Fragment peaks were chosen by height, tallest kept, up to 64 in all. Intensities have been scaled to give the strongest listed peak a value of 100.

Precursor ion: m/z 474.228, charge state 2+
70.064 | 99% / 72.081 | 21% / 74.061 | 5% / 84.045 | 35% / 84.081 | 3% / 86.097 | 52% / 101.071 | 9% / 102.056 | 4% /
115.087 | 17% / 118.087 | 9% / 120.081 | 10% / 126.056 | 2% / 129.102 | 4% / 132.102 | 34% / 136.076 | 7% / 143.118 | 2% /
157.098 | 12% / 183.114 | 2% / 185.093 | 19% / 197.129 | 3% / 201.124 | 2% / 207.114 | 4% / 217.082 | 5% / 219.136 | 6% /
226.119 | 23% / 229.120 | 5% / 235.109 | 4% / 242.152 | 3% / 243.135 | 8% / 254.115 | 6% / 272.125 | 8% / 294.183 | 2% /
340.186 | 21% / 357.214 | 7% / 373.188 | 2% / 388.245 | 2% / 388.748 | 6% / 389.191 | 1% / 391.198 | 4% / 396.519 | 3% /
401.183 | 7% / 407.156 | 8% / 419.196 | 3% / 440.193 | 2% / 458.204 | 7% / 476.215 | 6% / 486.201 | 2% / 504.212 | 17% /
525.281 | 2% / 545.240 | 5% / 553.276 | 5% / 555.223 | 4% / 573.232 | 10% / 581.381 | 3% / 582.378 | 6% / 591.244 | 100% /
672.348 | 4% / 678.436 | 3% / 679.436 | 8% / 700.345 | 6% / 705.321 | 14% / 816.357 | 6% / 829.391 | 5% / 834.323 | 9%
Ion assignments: 132.102 y1 | 357.214 y3 | 185.093 b2 | 272.125 b3 | 419.196 b4 | 476.215 b5 | 591.244 b6 | 816.357 b8 | 242.152 y2-H2O | 243.135 y2-NH3 | 340.186 y3-NH3 | 254.115 b3-H2O | 401.183 b4-H2O | 458.204 b5-H2O | 573.232 b6-H2O | 157.098 a2 | 391.198 a4 | 207.114 internal-SF-CO | 226.119 internal-PQ | 235.109 internal-SF | 407.156 internal-SFGD | 504.212 internal-PSFGD | 70.064 imm P | 84.045 imm Q-NH3 | 86.097 imm L/I | 101.071 imm Q | 120.081 imm F
Best candidate: SPSFGDPQL, 99%
Modified residues: none
Share of listed intensity explained: 73%
Backbone bonds with an ion: 6 of 8
Residues whose order the peaks leave open: S1-P2, P7-Q8

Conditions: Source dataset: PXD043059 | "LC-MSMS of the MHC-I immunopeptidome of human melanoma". This sample is of Homo sapiens origin. Experimental condition: extract: MHC class I immunoprecipitated peptides. Peptides analyzed as is, no protease digest. Instrument for these spectra: orbitrap.